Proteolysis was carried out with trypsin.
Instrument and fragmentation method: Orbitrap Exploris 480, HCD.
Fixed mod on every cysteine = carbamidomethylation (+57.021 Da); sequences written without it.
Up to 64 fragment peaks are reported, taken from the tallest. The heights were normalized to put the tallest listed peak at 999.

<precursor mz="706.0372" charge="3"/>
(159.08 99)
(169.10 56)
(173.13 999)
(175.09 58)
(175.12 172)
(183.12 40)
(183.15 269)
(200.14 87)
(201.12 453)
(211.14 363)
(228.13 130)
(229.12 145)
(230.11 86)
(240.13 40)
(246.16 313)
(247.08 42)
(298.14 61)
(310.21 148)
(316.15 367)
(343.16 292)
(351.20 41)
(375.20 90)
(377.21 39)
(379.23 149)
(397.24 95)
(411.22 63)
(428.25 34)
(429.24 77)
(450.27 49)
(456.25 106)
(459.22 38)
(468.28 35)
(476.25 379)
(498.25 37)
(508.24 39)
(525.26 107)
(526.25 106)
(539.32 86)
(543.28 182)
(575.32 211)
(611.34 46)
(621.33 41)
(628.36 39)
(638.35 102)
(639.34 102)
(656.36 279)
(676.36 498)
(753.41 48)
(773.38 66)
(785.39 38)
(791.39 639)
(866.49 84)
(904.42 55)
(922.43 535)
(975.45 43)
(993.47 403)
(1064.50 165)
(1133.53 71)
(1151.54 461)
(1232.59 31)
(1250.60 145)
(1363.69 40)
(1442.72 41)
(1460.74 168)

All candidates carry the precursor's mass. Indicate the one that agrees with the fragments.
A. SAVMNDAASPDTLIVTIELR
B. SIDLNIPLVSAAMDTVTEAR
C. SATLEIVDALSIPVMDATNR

(B)
Match counts for b and y ions: 2 for A, 21 for B and 2 for C.

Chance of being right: 99%
Ion assignments: [(173.13, "a2"), (791.39, "y7"), (922.43, "y8"), (676.36, "y6"), (1151.54, "y11"), (201.12, "b2"), (993.47, "y9"), (476.25, "y4"), (316.15, "b3"), (211.14, "int(IP)"), (246.16, "y2"), (343.16, "int(DLN)"), (656.36, "b6"), (183.15, "int(IP-CO)"), (575.32, "y5"), (543.28, "b5"), (175.12, "y1"), (1460.74, "y14"), (1064.50, "y10"), (310.21, "int(PLV)"), (229.12, "int(ID)"), (1250.60, "y12"), (228.13, "int(LN)"), (525.26, "b5-H2O"), (456.25, "int(IDLN)"), (526.25, "b5-NH3"), (639.34, "b6-NH3"), (638.35, "b6-H2O"), (159.08, "int(SA)"), (397.24, "int(PLVS)"), (375.20, "y3"), (200.14, "int(LN-CO)"), (230.11, "y4-NH3 2+"), (539.32, "int(PLVSAA)"), (866.49, "b8"), (429.24, "b4"), (1133.53, "y11-H2O"), (773.38, "y7-H2O"), (411.22, "b4-H2O"), (298.14, "b3-H2O"), (904.42, "y8-H2O"), (753.41, "b7"), (975.45, "y9-H2O"), (247.08, "int(MD)"), (1442.72, "y14-H2O"), (1363.69, "y13"), (183.12, "b2-H2O"), (628.36, "a6"), (459.22, "y4-NH3"), (468.28, "int(PLVSA)"), (1232.59, "y12-H2O")]